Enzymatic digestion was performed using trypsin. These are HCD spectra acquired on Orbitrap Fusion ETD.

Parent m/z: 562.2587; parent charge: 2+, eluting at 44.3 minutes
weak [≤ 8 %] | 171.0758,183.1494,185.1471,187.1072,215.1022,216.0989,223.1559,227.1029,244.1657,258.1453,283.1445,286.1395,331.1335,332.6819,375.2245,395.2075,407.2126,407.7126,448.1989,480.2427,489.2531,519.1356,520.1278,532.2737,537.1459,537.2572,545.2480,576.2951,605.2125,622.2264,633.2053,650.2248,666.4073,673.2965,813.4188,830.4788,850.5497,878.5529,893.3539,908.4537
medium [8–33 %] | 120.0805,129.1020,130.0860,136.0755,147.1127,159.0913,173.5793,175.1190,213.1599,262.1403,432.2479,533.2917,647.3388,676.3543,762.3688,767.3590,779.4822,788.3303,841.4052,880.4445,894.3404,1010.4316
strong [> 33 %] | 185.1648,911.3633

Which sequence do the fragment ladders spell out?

Precursor: m/z 562.2587; charge: 2+; neutral mass: 1122.503 Da.

y series from the C-terminal end, starting value H2O + H+ (19.018):
y1 147.1127: +128.0949 = K
y2 262.1403: +115.0276 = D
y3 375.2245: +113.0842 = L/I
y4 432.2479: +57.0234 = G
y5 533.2917: +101.0438 = T
y6 647.3388: +114.0471 = N
y7 762.3688: +115.0300 = D
y8 911.3633: +148.9945 = C(+45.99)
y9 1010.4316: +99.0683 = V
What remains between the final y ion and the whole peptide (MH+)? 113.08 = L/I

This spectrum was matched to LVC[+45.9877]DNTGIDK, which has a computed mass of 1122.505 Da. The steps do not tell L from I, so the letters chosen there are not shown by the ladders.

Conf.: very strong
Assigned peaks: 147.1127 -> y1 | 262.1403 -> y2 | 375.2245 -> y3 | 432.2479 -> y4 | 533.2917 -> y5 | 647.3388 -> y6 | 762.3688 -> y7 | 911.3633 -> y8 | 1010.4316 -> y9 | 213.1599 -> b2 | 129.1020 -> y1-H2O | 130.0860 -> y1-NH3 | 258.1453 -> y5-H2O(2+) | 893.3539 -> y8-H2O | 894.3404 -> y8-NH3 | 185.1648 -> a2 | 216.0989 -> internal-NT | 286.1395 -> internal-GID